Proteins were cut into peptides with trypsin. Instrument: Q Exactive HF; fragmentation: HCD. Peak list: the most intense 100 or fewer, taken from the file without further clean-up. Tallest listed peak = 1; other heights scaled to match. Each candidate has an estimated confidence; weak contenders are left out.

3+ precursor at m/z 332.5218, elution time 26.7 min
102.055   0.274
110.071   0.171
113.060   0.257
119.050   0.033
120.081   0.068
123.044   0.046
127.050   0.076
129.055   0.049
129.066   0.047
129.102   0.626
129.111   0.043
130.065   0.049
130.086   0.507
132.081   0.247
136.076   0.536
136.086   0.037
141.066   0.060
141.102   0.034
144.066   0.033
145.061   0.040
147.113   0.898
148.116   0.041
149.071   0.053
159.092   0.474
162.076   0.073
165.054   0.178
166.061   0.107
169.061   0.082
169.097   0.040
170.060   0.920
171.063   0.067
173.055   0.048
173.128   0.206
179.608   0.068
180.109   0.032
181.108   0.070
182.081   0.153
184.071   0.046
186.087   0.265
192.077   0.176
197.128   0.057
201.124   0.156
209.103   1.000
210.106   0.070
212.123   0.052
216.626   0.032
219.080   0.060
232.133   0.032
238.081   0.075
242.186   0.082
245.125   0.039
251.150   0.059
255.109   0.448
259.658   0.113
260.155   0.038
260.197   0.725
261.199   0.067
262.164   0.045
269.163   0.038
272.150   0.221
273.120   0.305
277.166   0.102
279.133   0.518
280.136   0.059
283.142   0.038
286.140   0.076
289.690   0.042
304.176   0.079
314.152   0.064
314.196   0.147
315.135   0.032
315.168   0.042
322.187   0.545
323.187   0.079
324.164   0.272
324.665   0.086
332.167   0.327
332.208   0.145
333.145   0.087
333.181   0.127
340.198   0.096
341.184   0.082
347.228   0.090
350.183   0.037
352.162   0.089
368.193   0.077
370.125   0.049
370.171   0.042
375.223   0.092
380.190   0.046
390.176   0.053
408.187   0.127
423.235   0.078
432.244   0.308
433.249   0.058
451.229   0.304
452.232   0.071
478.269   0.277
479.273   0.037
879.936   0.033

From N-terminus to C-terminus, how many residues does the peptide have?
The peptide has 9 residues.

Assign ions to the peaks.
y1 147.113
y2 260.197
y3 375.223
y4 432.244
y4²⁺ 216.626
b2 209.103
b3 322.187
b4 451.229
y1-H2O 129.102
y1-NH3 130.086
y2-H2O 242.186
b3-H2O 304.176
a2 181.108
a4 423.235
internal LGD 286.140
internal HLE 380.190
imm E 102.055
imm H 110.071
y1 M+1 148.116
b2 M+1 210.106
y2 M+1 261.199
b3 M+1 323.187
y4 M+1 433.249
b4 M+1 452.232

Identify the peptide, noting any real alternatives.
AHLELGDLK, 0.99

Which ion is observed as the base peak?
For m/z 209.103, the assignment is b2: the first 2 residues (AH), charge 1+.

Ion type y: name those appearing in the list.
y1, y2, y3 and y4.

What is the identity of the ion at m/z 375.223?
Assignment for m/z 375.223: y3, i.e. the last 3 residues (DLK), charge 1+.